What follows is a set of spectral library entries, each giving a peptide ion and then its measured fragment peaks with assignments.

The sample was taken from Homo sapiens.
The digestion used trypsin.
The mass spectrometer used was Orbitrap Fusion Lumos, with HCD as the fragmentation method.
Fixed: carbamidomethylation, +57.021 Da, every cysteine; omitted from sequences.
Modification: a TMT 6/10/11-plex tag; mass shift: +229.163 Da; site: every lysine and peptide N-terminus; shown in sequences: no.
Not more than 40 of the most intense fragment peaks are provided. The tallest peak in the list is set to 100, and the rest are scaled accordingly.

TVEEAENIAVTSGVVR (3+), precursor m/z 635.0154
788.463  100 <y8>
1002.495  80 <b7>
717.426  61 <y7>
888.452  60 <b6>
688.372  57 <b4>
759.410  55 <b5>
618.358  55 <y6>
430.283  25 <b2>
559.328  25 <b3>
230.170  24 <whole tag>
120.080  22
517.311  21 <y5>
175.119  20 <y1>
110.071  16
178.333  14
248.181  13
226.082  13 <EN-H2O internal>
376.276  10
201.087  9 <EA internal>
558.294  9
380.209  8
901.544  7 <y9>
257.161  7 <y2-NH3>
791.427  7
974.507  7
136.075  7
200.139  7
520.331  7
741.403  7 <b5-H2O>
860.453  6 <a6>
244.092  6 <EN internal>
1015.587  5 <y10>
331.217  5 <b1>
660.377  5 <a4>
1115.572  5 <b8>
985.481  5 <b7-NH3>
770.452  5 <y8-H2O>
345.184  4
445.233  4
201.123  4 <VT internal>
Posterior probability: 0.99